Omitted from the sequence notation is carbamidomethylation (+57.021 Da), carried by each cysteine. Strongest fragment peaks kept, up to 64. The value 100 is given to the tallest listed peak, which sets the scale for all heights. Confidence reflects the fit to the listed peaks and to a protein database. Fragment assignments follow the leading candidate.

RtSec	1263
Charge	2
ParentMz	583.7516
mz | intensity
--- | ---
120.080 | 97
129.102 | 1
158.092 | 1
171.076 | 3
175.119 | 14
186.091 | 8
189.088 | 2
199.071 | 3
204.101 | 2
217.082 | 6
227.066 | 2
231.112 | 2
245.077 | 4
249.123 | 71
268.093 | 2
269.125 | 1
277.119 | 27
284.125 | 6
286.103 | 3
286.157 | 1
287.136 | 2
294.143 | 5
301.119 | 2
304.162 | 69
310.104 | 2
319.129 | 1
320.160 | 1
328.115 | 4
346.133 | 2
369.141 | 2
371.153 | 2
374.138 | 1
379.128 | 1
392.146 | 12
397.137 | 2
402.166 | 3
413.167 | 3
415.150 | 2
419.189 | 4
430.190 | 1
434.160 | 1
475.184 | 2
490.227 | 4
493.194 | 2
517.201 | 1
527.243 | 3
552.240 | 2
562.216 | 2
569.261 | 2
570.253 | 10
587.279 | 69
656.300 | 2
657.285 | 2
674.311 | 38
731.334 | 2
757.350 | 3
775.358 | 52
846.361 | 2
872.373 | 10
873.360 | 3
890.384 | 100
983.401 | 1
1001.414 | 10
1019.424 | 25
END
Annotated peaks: 120.080 (imm(F)), 158.092 (y1-NH3), 171.076 (internal TS-H2O), 175.119 (y1), 189.088 (internal TS), 199.071 (internal DT-H2O), 217.082 (internal DT), 227.066 (internal ED-H2O), 245.077 (internal ED), 249.123 (a2), 277.119 (b2), 284.125 (internal PAD), 287.136 (y2-NH3), 294.143 (y5^2), 304.162 (y2), 374.138 (b3-H2O), 392.146 (b3), 402.166 (y3-NH3), 413.167 (internal PADE), 419.189 (y3), 475.184 (b4-H2O), 490.227 (y4), 493.194 (b4), 562.216 (b5-H2O), 570.253 (y5-NH3), 587.279 (y5), 656.300 (y6-H2O), 657.285 (y6-NH3), 674.311 (y6), 757.350 (y7-H2O), 775.358 (y7), 872.373 (y8-H2O), 873.360 (y8-NH3), 890.384 (y8), 1001.414 (y9-H2O), 1019.424 (y9)
Proposed peptides: {"FEDTSPADER": "confident"}
PTMs: none | From protein: Heat shock protein 75 kDa, mitochondrial (Trap1, Q9CQN1) | Organism: Mus musculus | Observed mass: 1165.489 Da | Stretches of unproven order: none

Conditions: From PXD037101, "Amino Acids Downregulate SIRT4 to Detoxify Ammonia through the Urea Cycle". The sample comes from Mus musculus. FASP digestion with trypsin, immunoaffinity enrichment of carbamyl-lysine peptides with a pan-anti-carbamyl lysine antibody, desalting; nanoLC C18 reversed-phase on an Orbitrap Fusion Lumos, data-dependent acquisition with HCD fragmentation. Peptides were generated by digestion with trypsin. These are HCD spectra acquired on Orbitrap Fusion Lumos.